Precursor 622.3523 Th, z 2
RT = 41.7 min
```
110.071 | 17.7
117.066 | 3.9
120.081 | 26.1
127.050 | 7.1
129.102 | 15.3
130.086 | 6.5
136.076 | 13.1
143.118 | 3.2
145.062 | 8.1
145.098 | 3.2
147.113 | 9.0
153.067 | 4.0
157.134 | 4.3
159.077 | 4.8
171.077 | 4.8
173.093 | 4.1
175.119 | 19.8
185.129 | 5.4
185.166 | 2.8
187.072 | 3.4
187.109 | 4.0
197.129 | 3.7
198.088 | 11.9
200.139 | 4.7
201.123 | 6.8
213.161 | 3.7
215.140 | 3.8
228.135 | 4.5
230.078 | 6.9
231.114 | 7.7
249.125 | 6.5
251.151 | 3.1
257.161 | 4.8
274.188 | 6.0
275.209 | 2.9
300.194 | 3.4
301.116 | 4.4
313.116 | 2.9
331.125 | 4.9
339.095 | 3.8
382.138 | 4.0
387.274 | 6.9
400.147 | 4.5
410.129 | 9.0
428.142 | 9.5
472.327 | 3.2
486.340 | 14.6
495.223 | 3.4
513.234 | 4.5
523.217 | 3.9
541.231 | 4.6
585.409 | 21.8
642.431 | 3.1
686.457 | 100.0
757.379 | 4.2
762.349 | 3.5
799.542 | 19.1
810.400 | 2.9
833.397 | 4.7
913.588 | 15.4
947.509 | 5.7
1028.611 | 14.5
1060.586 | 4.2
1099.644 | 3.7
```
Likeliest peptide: GSADNITVVIVR
Match probability: 80%
Next best: GSADNITIVVVR 20%
More than one peptide fits the precursor and some of the fragments.
Peak annotations (best match):
| m/z | ion |
|---|---|
| 117.07 | a2 |
| 127.05 | b2-H2O |
| 145.06 | b2 |
| 159.08 | int. SA |
| 175.12 | y1 |
| 185.17 | int. VI-CO |
| 187.07 | int. AD |
| 197.13 | int. IT-H2O |
| 198.09 | b3-H2O |
| 200.14 | int. NI-CO |
| 201.12 | int. TV |
| 213.16 | int. VI |
| 215.14 | int. IT |
| 228.14 | int. NI |
| 230.08 | int. DN |
| 257.16 | y2-NH3 |
| 274.19 | y2 |
| 300.19 | int. TVV |
| 301.12 | int. ADN |
| 313.12 | b4-H2O |
| 331.13 | b4 |
| 387.27 | y3 |
| 428.14 | b5-NH3 |
| 486.34 | y4 |
| 541.23 | b6-NH3 |
| 585.41 | y5 |
| 686.46 | y6 |
| 799.54 | y7 |
| 913.59 | y8 |
| 1028.61 | y9 |
| 1099.64 | y10 |

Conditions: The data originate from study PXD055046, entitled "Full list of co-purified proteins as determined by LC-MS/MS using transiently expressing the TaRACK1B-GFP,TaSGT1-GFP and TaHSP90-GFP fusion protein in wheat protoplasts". This sample is of Triticum aestivum origin. GFP-tagged wheat proteins TaRACK1B, TaSGT1 and TaHSP90 were transiently expressed in wheat protoplasts and immunoprecipitated to identify their co-purifying interacting proteins by LC-MS/MS. Each run holds the pull-down of one bait protein. The sample: material: protoplasts; genotype: transient expression of TaSGT1-GFP; treatment: bait TaSGT1-GFP; time: 16 h after transfection; extract: immunoprecipitation eluate. Proteins were subjected to digestion with trypsin. Note that fragmentation was by HCD.